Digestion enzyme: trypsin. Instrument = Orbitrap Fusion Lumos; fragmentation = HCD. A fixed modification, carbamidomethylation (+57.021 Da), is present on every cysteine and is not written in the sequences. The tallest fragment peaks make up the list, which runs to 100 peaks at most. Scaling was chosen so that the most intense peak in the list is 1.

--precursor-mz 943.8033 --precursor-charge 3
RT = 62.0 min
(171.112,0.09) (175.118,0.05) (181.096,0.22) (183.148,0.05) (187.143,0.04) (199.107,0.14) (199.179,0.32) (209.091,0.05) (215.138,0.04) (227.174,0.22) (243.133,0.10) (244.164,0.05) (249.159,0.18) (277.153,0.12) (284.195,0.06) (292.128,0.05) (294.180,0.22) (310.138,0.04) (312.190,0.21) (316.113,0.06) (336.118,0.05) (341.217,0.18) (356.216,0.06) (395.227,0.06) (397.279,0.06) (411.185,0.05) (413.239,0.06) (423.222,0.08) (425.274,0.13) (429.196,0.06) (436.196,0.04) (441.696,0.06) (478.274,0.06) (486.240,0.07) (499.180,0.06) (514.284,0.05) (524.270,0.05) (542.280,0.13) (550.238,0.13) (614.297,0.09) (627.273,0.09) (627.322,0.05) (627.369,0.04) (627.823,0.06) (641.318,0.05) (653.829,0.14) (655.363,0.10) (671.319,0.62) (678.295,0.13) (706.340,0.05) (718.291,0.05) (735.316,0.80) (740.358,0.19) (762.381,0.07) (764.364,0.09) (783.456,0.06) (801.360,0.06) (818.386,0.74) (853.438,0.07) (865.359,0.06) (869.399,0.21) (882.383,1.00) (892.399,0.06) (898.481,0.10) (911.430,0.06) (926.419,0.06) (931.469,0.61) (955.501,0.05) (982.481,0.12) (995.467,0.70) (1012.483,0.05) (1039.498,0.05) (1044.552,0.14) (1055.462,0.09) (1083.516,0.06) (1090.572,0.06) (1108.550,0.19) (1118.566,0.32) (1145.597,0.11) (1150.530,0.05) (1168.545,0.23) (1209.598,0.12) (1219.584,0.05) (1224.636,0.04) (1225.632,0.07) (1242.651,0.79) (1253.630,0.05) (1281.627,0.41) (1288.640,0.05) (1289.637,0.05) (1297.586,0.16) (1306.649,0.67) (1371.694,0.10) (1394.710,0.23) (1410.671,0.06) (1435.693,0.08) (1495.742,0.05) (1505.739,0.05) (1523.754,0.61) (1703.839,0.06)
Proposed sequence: LLEGELKDGYYLEPTILFGQNNM[Oxidation]R
Probability correct: 0.99
Also possible: none found
PTMs: oxidation on M23
Formula: C127H197N31O40S
Calculated monoisotopic mass: 2828.4055 Da
Precursor mass error: -6.1 ppm
Bond coverage: 21 of 23
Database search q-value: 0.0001
Observed mass: 2828.388 Da
Annotated peaks: 175.118 [y1], 436.196 [y3], 550.238 [y4], 678.295 [y5], 735.316 [y6], 882.383 [y7], 441.696 [y7++], 995.467 [y8], 1108.550 [y9], 1209.598 [y10], 1306.649 [y11], 653.829 [y11++], 1435.693 [y12], 227.174 [b2], 356.216 [b3], 413.239 [b4], 542.280 [b5], 655.363 [b6], 783.456 [b7], 898.481 [b8], 955.501 [b9], 1118.566 [b10], 1281.627 [b11], 641.318 [b11++], 1394.710 [b12], 1523.754 [b13], 762.381 [b13++], 486.240 [y4-CH4SO], 614.297 [y5-CH4SO], 671.319 [y6-CH4SO], 718.291 [y6-NH3], 818.386 [y7-CH4SO], 865.359 [y7-NH3], 931.469 [y8-CH4SO], 1044.552 [y9-CH4SO], 1145.597 [y10-CH4SO], 1242.651 [y11-CH4SO], 1288.640 [y11-H2O], 1371.694 [y12-CH4SO], 395.227 [b4-H2O], 524.270 [b5-H2O], 1505.739 [b13-H2O], 1703.839 [b15-H2O], 199.179 [a2], 514.284 [a5], 627.369 [a6], 1090.572 [a10], 1253.630 [a11], 171.112 [int(PT-CO)], 181.096 [int(PT-H2O)], 187.143 [int(TI-CO)], 199.107 [int(PT)], 215.138 [int(TI)], 243.133 [int(LE)], 249.159 [int(YL-CO)], 277.153 [int(YL)], 294.180 [int(PTI-H2O)], 312.190 [int(PTI)], 316.113 [int(EGE)], 336.118 [int(DGY)], 425.274 [int(PTIL)], 429.196 [int(LEGE)], 499.180 [int(DGYY)], 1289.637 [y11-H2O isotope]